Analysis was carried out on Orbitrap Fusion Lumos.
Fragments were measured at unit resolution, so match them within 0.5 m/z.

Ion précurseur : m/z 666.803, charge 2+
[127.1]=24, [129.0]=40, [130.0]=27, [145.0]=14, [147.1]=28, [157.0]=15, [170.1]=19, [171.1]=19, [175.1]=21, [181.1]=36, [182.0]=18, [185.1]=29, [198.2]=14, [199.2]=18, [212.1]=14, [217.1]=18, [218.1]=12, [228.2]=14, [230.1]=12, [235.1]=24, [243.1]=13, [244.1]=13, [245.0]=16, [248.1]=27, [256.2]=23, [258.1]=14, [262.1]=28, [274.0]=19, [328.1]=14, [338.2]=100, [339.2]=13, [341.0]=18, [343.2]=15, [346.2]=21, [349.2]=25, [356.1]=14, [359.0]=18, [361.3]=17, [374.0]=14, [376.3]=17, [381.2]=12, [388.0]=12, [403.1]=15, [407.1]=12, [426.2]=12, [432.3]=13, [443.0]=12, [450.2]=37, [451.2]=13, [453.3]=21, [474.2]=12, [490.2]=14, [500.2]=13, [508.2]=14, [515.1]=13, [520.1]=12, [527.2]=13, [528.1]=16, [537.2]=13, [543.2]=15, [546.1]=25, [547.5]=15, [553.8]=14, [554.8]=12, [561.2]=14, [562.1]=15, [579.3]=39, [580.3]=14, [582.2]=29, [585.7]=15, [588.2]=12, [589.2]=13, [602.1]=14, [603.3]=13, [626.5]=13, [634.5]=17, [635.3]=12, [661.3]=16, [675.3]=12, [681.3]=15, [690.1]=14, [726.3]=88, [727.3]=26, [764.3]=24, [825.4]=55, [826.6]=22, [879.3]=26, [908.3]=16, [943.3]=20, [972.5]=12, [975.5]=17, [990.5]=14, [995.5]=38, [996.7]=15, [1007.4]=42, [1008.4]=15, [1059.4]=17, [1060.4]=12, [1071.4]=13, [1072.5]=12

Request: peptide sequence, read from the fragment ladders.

The precursor ion at m/z 666.803 carries charge 2+, so its neutral mass is 1331.591 Da.

y-ion ladder, read starting at the C-terminus, from H2O plus a proton (19.018):
y1 147.1: +128.1 = K/Q
y2 248.1: +101.0 = T
y3 349.2: +101.1 = T
y4 450.2: +101.0 = T
y5 579.3: +129.1 = E
y6 726.3: +147.0 = F
y7 825.4: +99.1 = V
y8 972.5: +147.1 = possibly F, or M(+15.99)
y9 1059.4: +86.9 = S
Step from the last y ion to MH+: 273.2 = possibly S + W (order not shown)

b ions: N-terminus first, starting mass one proton (1.007):
b2 145.0: +144.0 = possibly G + S (order not shown)
b3 274.0: +129.0 = E
b? 508.2: +234.2 = an unresolved gap

Sequence with mass gaps: {144.0}ES{147.1}VFETTT(K/Q).

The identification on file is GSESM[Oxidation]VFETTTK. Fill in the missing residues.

The gap of 144.0 is GS, calculated 144.053.
The gap of 147.1 is M[Oxidation], calculated 147.035.
Its calculated mass is 1331.591 Da, and the precursor gives 1331.591.

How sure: high
Matched peaks: 127.1 = b2-H2O, 129.0 = y1-H2O, 145.0 = b2, 147.1 = y1, 230.1 = y2-H2O, 248.1 = y2, 274.0 = b3, 349.2 = y3, 450.2 = y4, 451.2 = y4 M+1, 508.2 = b5, 579.3 = y5, 580.3 = y5 M+1, 589.2 = b6-H2O, 726.3 = y6, 727.3 = y6 M+1, 825.4 = y7, 972.5 = y8, 1059.4 = y9, 1060.4 = y9 M+1